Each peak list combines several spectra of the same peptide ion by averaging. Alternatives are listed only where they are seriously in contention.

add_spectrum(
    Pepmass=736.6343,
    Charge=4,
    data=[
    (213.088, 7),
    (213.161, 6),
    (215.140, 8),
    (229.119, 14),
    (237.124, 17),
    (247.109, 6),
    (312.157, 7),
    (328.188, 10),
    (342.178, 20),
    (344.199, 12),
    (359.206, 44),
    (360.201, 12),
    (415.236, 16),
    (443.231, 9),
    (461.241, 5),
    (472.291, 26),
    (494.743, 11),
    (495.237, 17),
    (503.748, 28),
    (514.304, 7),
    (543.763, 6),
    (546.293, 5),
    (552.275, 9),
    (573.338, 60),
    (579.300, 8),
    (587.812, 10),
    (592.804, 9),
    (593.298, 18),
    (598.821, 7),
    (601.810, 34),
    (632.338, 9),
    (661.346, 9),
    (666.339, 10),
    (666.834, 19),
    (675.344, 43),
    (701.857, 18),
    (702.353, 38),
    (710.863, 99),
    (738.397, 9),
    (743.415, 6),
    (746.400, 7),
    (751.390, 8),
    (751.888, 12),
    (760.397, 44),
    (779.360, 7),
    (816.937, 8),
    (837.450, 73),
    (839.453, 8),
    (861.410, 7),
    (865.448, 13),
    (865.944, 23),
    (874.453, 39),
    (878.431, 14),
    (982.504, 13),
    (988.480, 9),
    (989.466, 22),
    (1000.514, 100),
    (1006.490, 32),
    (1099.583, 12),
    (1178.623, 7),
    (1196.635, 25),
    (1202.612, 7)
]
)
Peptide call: QAFHSAHVQPVFAVLDPVYTYTLPSR
Chance of being right: 0.99
PTMs: none
Elemental formula: C138H203N35O37
Calculated monoisotopic mass: 2942.5079 Da
Bond coverage: 16 of 25
Residues the ladder does not order: Q1-H7, T20-Y21, P24-R26
Fragment ions: y3 359.206; y4 472.291; y5 573.338; y7 837.450; y8 1000.514; y9 1099.583; y10 1196.635; y10²⁺ 598.821; b7 779.360; b8 878.431; b9 1006.490; b9²⁺ 503.748; b10²⁺ 552.275; b11 1202.612; b11²⁺ 601.810; b12²⁺ 675.344; b13²⁺ 710.863; b14²⁺ 760.397; b15²⁺ 816.937; b16²⁺ 874.453; y3-NH3 342.178; y8-H2O 982.504; y10-H2O 1178.623; b8-NH3 861.410; b9-H2O 988.480; b9-NH3 989.466; b9-H2O²⁺ 494.743; b9-NH3²⁺ 495.237; b10-NH3²⁺ 543.763; b11-H2O²⁺ 592.804; b11-NH3²⁺ 593.298; b12-H2O²⁺ 666.339; b12-NH3²⁺ 666.834; b13-H2O²⁺ 701.857; b13-NH3²⁺ 702.353; b14-H2O²⁺ 751.390; b14-NH3²⁺ 751.888; b16-H2O²⁺ 865.448; b16-NH3²⁺ 865.944; int. DP 213.088; int. VL 213.161; int. TL 215.140; int. LD 229.119; int. DPV 312.157; int. VLD 328.188; int. PVF 344.199; int. PVFA 415.236; int. PVYT 461.241; int. PVFAV 514.304

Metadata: This sample is of Escherichia coli origin. Fragmentation method: HCD.